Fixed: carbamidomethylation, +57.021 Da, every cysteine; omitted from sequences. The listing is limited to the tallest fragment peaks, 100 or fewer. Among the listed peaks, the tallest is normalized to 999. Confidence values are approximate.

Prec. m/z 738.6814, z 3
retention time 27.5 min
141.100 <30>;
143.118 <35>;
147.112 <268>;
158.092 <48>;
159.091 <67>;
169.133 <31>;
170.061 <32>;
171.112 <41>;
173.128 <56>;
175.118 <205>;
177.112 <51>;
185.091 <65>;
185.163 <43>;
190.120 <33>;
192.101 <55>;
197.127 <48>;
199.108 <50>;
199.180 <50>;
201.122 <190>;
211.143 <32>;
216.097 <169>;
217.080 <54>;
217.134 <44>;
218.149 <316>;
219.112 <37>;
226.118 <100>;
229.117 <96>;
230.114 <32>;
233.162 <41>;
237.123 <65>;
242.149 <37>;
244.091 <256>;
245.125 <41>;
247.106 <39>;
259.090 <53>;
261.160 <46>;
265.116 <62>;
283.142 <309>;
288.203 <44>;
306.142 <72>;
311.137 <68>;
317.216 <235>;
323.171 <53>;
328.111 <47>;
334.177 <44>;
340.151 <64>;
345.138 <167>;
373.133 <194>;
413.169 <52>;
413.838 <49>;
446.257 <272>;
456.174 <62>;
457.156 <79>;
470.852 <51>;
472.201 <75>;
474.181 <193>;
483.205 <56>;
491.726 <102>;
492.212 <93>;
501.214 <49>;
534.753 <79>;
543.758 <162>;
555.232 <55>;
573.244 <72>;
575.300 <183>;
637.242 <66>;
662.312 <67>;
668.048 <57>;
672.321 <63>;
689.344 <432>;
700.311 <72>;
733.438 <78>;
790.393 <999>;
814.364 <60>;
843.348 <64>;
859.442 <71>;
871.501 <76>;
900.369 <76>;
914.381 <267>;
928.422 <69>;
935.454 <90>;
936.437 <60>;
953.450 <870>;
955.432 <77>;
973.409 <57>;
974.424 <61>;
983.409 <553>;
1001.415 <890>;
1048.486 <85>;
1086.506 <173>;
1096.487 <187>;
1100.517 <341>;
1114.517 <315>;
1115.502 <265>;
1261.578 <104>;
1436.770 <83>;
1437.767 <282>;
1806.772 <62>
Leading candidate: [Acetyl]-FYCKLCSLFYTNEEVAK
Estimated probability: 99%
Also possible: none
Modified residues: acetylation on the N-terminus
Formula: C101H148N22O30S2
Monoisotopic mass: 2213.0173 Da
Explained intensity: 65%
Cleavages seen: 11 of 16
Precursor neutral mass: 2213.022 Da
Stretches of unproven order: F1-C6
Fragment ions: 143.118 [int(VA-CO)], 147.112 [y1+], 171.112 [int(VA)], 201.122 [y2-NH3+], 216.097 [int(TN)], 218.149 [y2+], 229.117 [int(EV)], 233.162 [int(LF-CO)], 237.123 [int(YT-CO)], 244.091 [int(NE)], 247.106 [int(YT-H2O)], 259.090 [int(EE)], 261.160 [int(LF)], 265.116 [int(YT)], 283.142 [int(FY-CO)], 311.137 [int(FY)], 317.216 [y3+], 345.138 [int(TNE)], 373.133 [int(NEE)], 446.257 [y4+], 472.201 [int(NEEV)], 474.181 [int(TNEE)], 492.212 [b7-H2O++], 501.214 [b7++], 575.300 [y5+], 672.321 [y6-NH3+], 689.344 [y6+], 790.393 [y7+], 914.381 [b6+], 935.454 [y8-H2O+], 936.437 [y8-NH3+], 953.450 [y8+], 983.409 [b7-H2O+], 1001.415 [b7+], 1096.487 [b8-H2O+], 1100.517 [y9+], 1261.578 [b9+]

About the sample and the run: Sample: Homo sapiens. The sample: strain: HEK293T; material: virus-like particles; genotype: GAG-unrelated bait (control). Fragmented by HCD.